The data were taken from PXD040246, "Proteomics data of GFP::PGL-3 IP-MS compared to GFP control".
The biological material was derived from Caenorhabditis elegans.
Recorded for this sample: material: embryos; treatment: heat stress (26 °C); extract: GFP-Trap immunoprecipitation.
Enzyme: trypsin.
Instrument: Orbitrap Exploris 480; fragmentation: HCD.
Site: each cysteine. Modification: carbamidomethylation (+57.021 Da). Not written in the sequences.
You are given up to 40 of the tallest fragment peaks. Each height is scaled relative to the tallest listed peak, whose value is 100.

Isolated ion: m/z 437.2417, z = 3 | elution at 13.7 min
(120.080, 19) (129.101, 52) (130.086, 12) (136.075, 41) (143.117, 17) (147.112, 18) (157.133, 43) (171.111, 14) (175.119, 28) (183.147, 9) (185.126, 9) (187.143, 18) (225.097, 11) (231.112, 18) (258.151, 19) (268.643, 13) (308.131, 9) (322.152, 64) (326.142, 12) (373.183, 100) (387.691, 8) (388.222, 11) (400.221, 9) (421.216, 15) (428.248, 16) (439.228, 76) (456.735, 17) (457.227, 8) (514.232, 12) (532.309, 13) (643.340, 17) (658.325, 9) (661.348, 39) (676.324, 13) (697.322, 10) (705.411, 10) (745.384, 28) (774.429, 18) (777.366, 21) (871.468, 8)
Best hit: HSTLPLEEQKK
Confidence: 0.99
Could also be: none found
Molecular formula: C57H96N16O19; Theoretical neutral mass: 1308.7038 Da; Error: -0.4 ppm; Intensity explained: 35%; Bonds covered: 7 of 10; Protein: Condensin complex subunit capg-1 (capg-1, G5EFJ4); Position in protein: 934-944; Taxon: Caenorhabditis elegans
Peak identities:
- 439.228: b4
- 129.101: y1-18
- 661.348: y5
- 774.429: y6
- 147.112: y1
- 643.340: y5-18
- 421.216: b4-18
- 268.643: b5^2+
- 532.309: y4
- 326.142: b3
- 130.086: y1-17
- 225.097: b2
- 308.131: b3-18